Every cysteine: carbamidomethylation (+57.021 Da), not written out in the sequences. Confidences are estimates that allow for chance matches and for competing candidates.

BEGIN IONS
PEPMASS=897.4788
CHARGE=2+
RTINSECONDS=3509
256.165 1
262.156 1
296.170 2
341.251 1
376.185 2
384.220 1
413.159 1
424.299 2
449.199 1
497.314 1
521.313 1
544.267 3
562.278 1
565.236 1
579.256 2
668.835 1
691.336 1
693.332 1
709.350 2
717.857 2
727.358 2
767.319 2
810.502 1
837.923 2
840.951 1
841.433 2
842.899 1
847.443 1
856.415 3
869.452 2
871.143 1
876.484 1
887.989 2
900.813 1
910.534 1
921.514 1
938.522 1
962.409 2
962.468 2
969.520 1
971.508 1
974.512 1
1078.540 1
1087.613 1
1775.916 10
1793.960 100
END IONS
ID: IKVQNNQLFFSVDNK 90%
Mods: none
Chemical formula: C81H128N22O24
Calculated monoisotopic mass: 1792.9472 Da
Error: -2.3 ppm
Matched intensity: 67%
Cleavages seen: 7 of 14
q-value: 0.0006
Measured neutral mass: 1792.943 Da
Identified fragments: {"341.251": "b3", "376.185": "y3", "544.267": "y5-H2O", "562.278": "y5", "691.336": "y6-H2O", "709.350": "y6", "727.358": "y12^2", "840.951": "y14^2", "856.415": "y7", "921.514": "b8-NH3", "969.520": "y8", "1793.960": "p"}

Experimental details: Sample source (organism): Flavobacterium johnsoniae. Sample details: medium: CYE medium. For digestion, trypsin was used. Data were collected on timsTOF Pro.